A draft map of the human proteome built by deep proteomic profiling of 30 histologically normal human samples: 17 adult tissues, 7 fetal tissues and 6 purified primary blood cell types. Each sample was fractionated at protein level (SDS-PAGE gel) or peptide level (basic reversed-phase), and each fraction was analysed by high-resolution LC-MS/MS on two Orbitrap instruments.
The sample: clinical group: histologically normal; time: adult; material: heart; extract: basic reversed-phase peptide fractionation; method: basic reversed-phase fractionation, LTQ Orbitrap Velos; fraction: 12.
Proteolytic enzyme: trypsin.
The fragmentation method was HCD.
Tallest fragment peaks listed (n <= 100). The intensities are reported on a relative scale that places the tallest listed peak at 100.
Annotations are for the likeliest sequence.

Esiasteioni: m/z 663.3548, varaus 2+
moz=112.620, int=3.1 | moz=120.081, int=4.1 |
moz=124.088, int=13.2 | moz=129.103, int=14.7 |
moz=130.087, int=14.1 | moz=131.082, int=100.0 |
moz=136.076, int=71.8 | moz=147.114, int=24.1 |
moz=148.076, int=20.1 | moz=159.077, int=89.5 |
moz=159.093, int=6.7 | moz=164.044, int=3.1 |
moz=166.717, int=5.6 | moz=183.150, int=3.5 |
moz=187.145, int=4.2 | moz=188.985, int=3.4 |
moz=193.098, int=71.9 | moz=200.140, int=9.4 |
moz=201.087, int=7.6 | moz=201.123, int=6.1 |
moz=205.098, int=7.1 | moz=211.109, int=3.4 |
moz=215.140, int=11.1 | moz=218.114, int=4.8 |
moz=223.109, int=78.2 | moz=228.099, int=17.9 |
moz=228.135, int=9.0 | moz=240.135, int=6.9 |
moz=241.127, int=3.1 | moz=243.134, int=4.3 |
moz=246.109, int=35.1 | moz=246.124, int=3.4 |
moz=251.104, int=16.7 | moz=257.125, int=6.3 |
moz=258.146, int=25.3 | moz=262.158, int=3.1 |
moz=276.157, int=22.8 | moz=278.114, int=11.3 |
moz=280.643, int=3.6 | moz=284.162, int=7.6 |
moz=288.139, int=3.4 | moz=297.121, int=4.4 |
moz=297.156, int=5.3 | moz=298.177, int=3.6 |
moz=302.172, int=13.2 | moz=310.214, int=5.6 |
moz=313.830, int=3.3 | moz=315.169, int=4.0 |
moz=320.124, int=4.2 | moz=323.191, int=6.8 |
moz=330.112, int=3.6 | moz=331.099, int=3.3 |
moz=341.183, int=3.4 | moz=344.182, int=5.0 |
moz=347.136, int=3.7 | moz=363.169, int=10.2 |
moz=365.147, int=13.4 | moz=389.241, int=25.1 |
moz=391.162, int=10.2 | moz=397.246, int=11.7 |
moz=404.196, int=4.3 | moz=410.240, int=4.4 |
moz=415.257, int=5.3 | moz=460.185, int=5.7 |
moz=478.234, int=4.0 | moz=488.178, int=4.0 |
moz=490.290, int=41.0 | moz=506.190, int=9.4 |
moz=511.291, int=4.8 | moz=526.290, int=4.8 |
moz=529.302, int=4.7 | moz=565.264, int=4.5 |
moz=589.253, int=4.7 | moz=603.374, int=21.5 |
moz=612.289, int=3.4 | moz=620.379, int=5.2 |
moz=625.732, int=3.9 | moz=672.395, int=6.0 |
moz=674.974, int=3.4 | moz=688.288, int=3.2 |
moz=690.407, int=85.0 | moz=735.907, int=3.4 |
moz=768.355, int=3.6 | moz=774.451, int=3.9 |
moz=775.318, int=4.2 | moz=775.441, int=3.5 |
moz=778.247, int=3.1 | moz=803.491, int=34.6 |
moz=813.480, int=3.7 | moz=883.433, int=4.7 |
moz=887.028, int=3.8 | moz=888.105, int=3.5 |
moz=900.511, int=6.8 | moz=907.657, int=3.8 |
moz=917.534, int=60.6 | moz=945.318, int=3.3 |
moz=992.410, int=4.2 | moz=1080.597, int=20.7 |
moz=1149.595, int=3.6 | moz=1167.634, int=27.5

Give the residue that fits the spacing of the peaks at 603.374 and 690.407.
Gap: 87.033 | Match: serine (S) | Residue mass: 87.032

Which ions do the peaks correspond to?
147.114  y1
276.157  y2
389.241  y3
490.290  y4
603.374  y5
690.407  y6
803.491  y7
917.534  y8
1080.597  y9
1167.634  y10
159.077  b2
246.109  b3
129.103  y1-18
130.087  y1-17
258.146  y2-18
672.395  y6-18
900.511  y8-17
228.099  b3-18
391.162  b4-18
506.190  b5-17
131.082  a2
218.114  a3
187.145  LT-28 internal
200.140  NL-28 internal
201.123  LS internal
215.140  LT internal
223.109  SY-28 internal
228.135  NL internal
243.134  LQ[+0.9840] internal
251.104  SY internal
278.114  YN internal
284.162  SLT-18 internal
297.156  NLS-18 internal
302.172  SLT internal
315.169  NLS internal
344.182  TLQ[+0.9840] internal
347.136  SYN-18 internal
365.147  SYN internal
415.257  LSLT internal
478.234  SYNL internal
136.076  imm. Y

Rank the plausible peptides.
* SASYNLSLTLQ[+0.9840]K | firm, 99%

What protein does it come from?
LIM domain-binding protein 3 (LDB3, O75112), residues 71 to 82.

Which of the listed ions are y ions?
y1, y2, y3, y4, y5, y6, y7, y8, y9 and y10.

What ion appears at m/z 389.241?
You are looking at y3 at m/z 389.241, which corresponds to the last 3 residues (LQK), charge 1+.